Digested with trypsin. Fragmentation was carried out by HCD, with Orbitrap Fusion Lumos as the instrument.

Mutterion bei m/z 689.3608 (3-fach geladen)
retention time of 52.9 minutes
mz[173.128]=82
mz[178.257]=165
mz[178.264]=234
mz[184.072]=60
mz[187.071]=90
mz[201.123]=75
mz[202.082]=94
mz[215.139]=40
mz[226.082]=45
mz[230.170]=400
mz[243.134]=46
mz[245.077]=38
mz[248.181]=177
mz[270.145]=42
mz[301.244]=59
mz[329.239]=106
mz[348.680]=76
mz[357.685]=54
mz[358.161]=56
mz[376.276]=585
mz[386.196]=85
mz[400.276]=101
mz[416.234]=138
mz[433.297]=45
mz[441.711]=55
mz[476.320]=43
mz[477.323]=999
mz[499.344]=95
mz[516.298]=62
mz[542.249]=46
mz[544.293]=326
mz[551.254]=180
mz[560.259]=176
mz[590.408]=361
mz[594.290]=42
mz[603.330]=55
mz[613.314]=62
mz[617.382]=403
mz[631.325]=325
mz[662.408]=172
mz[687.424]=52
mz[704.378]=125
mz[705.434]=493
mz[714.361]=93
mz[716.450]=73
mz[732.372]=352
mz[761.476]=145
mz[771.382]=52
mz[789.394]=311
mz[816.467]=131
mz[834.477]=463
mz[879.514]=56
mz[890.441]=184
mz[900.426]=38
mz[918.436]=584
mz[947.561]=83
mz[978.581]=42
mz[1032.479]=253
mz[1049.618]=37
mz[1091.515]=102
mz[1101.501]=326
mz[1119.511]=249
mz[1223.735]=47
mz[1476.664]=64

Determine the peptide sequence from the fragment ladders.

In neutral form, the 3+ precursor at m/z 689.3608 has a mass of 2065.061 Da.

Stepping through the y ions from the C-terminus, beginning from water plus a proton (19.018):
y1 376.276: +357.258 = K(+229.16)
y2 477.323: +101.047 = T
y3 590.408: +113.085 = L/I
y4 705.434: +115.026 = D
y5 834.477: +129.043 = E
y6 947.561: +113.084 = L/I
Gap from the last y ion to MH+: 1118.51 = a stretch that the mass alone does not identify

From a start of one proton (1.007), the b ions read from the N-terminal end:
b ion 416.234: +415.227 = a gap that could be W, or A + D, or E + G, after taking off the terminal +229.16
b ion 544.293: +128.059 = Q
b ion 631.325: +87.032 = S
b ion 732.372: +101.047 = T
b ion 789.394: +57.022 = G
b ion 918.436: +129.042 = E
b ion 1032.479: +114.043 = N
b ion 1119.511: +87.032 = S
b ion 1476.664: +357.153 = a stretch that the mass alone does not identify
From the final b ion to the whole peptide (MH+ minus water): 571.39 = a stretch that the mass alone does not identify

Result: <gap 415.227>QSTGENSLEDLTK[+229.1629], incomplete where a mass is shown. L = Leu or Ile.

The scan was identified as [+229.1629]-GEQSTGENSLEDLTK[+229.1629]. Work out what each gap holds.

415.227 = [+229.1629]-GE (calculated 415.227)
The peptide's calculated mass is 2065.058 Da.

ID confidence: confident, 99%
Assignments:
376.276,y1
477.323,y2
590.408,y3
705.434,y4
834.477,y5
947.561,y6
890.441,y14²⁺
416.234,b2
544.293,b3
631.325,b4
732.372,b5
789.394,b6
918.436,b7
1032.479,b8
1119.511,b9
1476.664,b12
687.424,y4-H2O
816.467,y5-H2O
613.314,b4-H2O
714.361,b5-H2O
771.382,b6-H2O
900.426,b7-H2O
1101.501,b9-H2O
516.298,a3
603.330,a4
704.378,a5
1091.515,a9
173.128,internal-SL-CO
184.072,internal-NS-H2O
187.071,internal-GE
201.123,internal-SL
202.082,internal-NS
215.139,internal-LT
243.134,internal-LE
245.077,internal-ED
358.161,internal-LED
230.170,whole tag